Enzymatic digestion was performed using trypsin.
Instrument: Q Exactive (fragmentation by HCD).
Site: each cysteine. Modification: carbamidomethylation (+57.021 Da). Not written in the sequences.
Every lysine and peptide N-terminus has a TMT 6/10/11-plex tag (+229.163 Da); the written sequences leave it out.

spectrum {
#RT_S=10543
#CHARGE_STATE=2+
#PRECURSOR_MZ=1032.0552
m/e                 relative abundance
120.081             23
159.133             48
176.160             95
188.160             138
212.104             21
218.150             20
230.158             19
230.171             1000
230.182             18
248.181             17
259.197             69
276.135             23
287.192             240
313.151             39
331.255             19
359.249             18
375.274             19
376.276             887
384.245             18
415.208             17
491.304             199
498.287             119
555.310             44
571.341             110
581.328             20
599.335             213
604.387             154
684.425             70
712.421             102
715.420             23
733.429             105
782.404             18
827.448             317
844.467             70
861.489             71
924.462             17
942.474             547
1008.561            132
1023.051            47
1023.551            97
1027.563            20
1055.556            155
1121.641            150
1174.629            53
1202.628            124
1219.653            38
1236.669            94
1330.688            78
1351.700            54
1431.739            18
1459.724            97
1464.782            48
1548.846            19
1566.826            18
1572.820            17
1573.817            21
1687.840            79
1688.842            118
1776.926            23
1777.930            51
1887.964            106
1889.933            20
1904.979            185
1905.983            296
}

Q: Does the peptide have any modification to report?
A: No.

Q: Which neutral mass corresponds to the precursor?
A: With 1.00728 as the proton mass, (m/z − 1.00728) × 2 = 2062.096 Da.

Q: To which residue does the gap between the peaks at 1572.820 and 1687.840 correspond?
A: A gap of 115.020 fits aspartate (D), residue mass 115.027.

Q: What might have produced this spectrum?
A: GPNTLDDLFQELDK
Assignment confidence: high, 99%
Runners-up: none

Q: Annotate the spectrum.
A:
- 120.081: F immonium
- 212.104: internal PN
- 230.171: intact tag
- 259.197: a1+
- 276.135: internal FQ
- 287.192: b1+
- 313.151: internal PNT
- 359.249: y1-NH3+
- 376.276: y1+
- 384.245: b2+
- 491.304: y2+
- 498.287: b3+
- 571.341: a4+
- 581.328: b4-H2O+
- 599.335: b4+
- 604.387: y3+
- 684.425: a5+
- 712.421: b5+
- 715.420: y4-H2O+
- 733.429: y4+
- 827.448: b6+
- 844.467: y5-NH3+
- 861.489: y5+
- 924.462: b7-H2O+
- 942.474: b7+
- 1008.561: y6+
- 1023.051: prec-H2O++
- 1023.551: prec-NH3++
- 1027.563: a8+
- 1055.556: b8+
- 1121.641: y7+
- 1174.629: a9+
- 1202.628: b9+
- 1219.653: y8-NH3+
- 1236.669: y8+
- 1330.688: b10+
- 1351.700: y9+
- 1431.739: a11+
- 1459.724: b11+
- 1464.782: y10+
- 1572.820: b12+
- 1573.817: b12+ iso1
- 1687.840: b13+
- 1688.842: b13+ iso1
- 1776.926: y13+

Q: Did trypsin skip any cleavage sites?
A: Zero missed sites.

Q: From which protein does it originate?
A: Protein S100-G (S100G, P29377), residues 46 to 59.

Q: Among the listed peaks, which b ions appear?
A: b1, b2, b3, b4, b5, b6, b7, b8, b9, b10, b11, b12 and b13.

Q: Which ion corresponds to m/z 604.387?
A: m/z: 604.387 | Ion: y3+ | Description: the last 3 residues (LDK), charge 1+